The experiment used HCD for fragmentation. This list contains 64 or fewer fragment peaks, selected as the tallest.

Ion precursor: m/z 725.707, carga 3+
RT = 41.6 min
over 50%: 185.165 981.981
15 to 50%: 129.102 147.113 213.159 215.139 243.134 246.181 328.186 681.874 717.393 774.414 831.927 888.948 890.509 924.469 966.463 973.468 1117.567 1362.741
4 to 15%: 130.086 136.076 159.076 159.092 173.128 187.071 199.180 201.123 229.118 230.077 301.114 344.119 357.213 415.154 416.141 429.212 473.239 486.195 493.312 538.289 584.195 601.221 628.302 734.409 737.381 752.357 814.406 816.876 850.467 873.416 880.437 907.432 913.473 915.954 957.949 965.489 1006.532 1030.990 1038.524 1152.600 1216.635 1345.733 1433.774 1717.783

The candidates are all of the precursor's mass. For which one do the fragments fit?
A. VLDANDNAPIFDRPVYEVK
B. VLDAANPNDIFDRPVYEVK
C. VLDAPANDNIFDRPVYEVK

The answer is A. b and y ion matches: 18 for A, 13 for B and 13 for C.

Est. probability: 99%
Identified fragments: 147.11: y1, 246.18: y2, 538.29: y4, 734.41: y6, 890.51: y7, 1152.60: y9, 1362.74: y11, 681.87: y11^2, 1433.77: y12, 717.39: y12^2, 774.41: y13^2, 831.93: y14^2, 888.95: y15^2, 924.47: y16^2, 981.98: y17^2, 1038.52: y18^2, 213.16: b2, 328.19: b3, 129.10: y1-18, 130.09: y1-17, 357.21: y3-18, 880.44: y15-17^2, 915.95: y16-17^2, 973.47: y17-17^2, 185.17: a2, 159.08: DA-28 internal, 187.07: DA internal, 201.12: LD-28 internal, 229.12: LD internal, 230.08: ND internal, 301.11: DAN internal, 344.12: NDN internal, 415.15: ANDN internal, 416.14: DAND internal, 473.24: PIFD internal, 136.08: imm(Y)